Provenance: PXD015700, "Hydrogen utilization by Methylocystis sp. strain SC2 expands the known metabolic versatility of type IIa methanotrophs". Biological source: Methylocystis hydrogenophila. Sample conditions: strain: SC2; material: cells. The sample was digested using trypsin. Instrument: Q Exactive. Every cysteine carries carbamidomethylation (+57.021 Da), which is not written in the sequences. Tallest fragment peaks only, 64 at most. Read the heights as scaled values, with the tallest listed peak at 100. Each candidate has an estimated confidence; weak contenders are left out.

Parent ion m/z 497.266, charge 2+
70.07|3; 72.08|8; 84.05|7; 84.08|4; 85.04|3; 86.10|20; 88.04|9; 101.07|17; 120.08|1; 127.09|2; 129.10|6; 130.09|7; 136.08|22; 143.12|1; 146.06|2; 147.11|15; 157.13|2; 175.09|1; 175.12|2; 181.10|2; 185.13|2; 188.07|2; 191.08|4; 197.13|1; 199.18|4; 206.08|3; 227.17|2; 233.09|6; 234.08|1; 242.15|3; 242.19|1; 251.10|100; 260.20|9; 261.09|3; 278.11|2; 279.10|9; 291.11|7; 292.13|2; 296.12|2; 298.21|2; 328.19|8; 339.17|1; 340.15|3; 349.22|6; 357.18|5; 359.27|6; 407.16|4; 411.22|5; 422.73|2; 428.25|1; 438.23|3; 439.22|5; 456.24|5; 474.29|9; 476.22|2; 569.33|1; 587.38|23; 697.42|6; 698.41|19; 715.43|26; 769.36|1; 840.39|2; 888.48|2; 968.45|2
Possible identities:
1) DYQLDVIK | 99%
PTMs: none
Calculated mass: 992.5179 Da
Backbone bonds with an ion: 6 of 7
Observed mass: 992.517 Da
Order not fixed by the main ion series: D1-Y2
Fragment matches:
70.07|3 = none; 72.08|8 = Imm-V; 84.05|7 = Imm-Q-NH3; 84.08|4 = Imm-K-NH3; 85.04|3 = none; 86.10|20 = Imm-L/I; 88.04|9 = a1; 101.07|17 = Imm-Q; 120.08|1 = none; 127.09|2 = none; 129.10|6 = y1-H2O; 130.09|7 = y1-NH3; 136.08|22 = Imm-Y; 143.12|1 = none; 146.06|2 = none; 147.11|15 = y1; 157.13|2 = none; 175.09|1 = none; 175.12|2 = none; 181.10|2 = none; 185.13|2 = none; 188.07|2 = none; 191.08|4 = none; 197.13|1 = none; 199.18|4 = none; 206.08|3 = none; 227.17|2 = none; 233.09|6 = none; 234.08|1 = none; 242.15|3 = QL internal; 242.19|1 = y2-H2O; 251.10|100 = a2; 260.20|9 = y2; 261.09|3 = b2-H2O; 278.11|2 = none; 279.10|9 = b2; 291.11|7 = none; 292.13|2 = YQ internal; 296.12|2 = none; 298.21|2 = none; 328.19|8 = LDV internal; 339.17|1 = none; 340.15|3 = none; 349.22|6 = y6-H2O^2; 357.18|5 = QLD internal; 359.27|6 = y3; 407.16|4 = b3; 411.22|5 = none; 422.73|2 = none; 428.25|1 = none; 438.23|3 = none; 439.22|5 = none; 456.24|5 = QLDV internal; 474.29|9 = y4; 476.22|2 = none; 569.33|1 = none; 587.38|23 = y5; 697.42|6 = y6-H2O; 698.41|19 = y6-NH3; 715.43|26 = y6; 769.36|1 = none; 840.39|2 = none; 888.48|2 = none; 968.45|2 = none